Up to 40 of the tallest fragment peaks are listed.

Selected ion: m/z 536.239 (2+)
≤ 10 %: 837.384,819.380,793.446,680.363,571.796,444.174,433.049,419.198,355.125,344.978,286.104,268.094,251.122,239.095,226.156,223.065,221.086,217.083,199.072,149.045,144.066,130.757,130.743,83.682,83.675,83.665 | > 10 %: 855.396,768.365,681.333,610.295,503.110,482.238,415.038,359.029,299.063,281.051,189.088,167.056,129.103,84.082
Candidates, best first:
1. DTSSAQSRGY	very high, 99%
Calculated monoisotopic mass: 1070.4629 Da
Share of listed intensity explained: 32%
Cleavages seen: 5 of 9
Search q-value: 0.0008
Protein match: Protein YIF1B (YIF1B, Q5BJH7)
Protein positions: 41-50
Species: Homo sapiens
Observed mass: 1070.463 Da
Residues the ladder does not order: D1-T2, S7-Y10
Fragment annotation:
482.238	y4
610.295	y5
681.333	y6
768.365	y7
855.396	y8
217.083	b2
837.384	y8-H2O
419.198	y8-H2O++
199.072	b2-H2O
286.104	b3-H2O
444.174	b5-H2O
189.088	a2

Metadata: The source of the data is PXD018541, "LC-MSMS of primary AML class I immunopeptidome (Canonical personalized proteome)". Species of origin: Homo sapiens. Recorded for this sample: material: xenograft tumor from NSG mouse; clinical group: acute myeloid leukemia; extract: MHC class I peptides. These peptides were analyzed without prior protease digestion. What were the spectra measured on? Q Exactive HF.